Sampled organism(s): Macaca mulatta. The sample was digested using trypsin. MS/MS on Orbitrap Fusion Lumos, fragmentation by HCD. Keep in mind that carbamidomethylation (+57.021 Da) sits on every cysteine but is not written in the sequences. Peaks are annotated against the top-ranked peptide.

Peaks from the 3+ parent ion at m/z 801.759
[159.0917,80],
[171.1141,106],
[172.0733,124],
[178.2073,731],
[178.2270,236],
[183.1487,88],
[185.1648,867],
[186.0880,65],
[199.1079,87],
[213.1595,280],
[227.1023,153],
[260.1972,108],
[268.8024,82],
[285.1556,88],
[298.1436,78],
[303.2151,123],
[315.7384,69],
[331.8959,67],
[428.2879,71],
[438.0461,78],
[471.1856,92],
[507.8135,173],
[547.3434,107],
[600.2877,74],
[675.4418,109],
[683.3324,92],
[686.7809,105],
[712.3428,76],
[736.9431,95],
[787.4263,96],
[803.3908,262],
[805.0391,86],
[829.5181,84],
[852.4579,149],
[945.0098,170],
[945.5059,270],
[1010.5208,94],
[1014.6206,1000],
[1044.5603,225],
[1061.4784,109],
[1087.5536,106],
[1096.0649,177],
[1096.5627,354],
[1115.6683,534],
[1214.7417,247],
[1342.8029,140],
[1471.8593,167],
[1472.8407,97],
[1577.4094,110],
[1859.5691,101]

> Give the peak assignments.
260.1972 → y2 +LK
547.3434 → y5 +SSI
675.4418 → y6 +K
1014.6206 → y9 +PEL
507.8135 → y9^2+
1115.6683 → y10 +T
1214.7417 → y11 +V
1342.8029 → y12 +Q
1471.8593 → y13 +E
852.4579 → y15^2+ +TM
945.0098 → y17^2+ +GQ
1010.5208 → y18^2+ +M
1096.0649 → y20^2+ +GN
213.1595 → b2 +VI
1061.4784 → b10
1087.5536 → y20-NH3^2+
185.1648 → a2
171.1141 → internal IG
172.0733 → internal GN
186.0880 → internal GQ
199.1079 → internal TP
227.1023 → internal PE
285.1556 → internal IGN
945.5059 → y17^2+ isotope
1096.5627 → y20^2+ isotope

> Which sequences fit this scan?
VIGNMGQTMEQVTPELKSSILK, probability 99%

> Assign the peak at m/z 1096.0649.
m/z 1096.0649 is identified as y20^2+, representing the last 20 residues (GNMGQTMEQVTPELKSSILK), charge 2+.

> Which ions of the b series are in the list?
b2 and b10.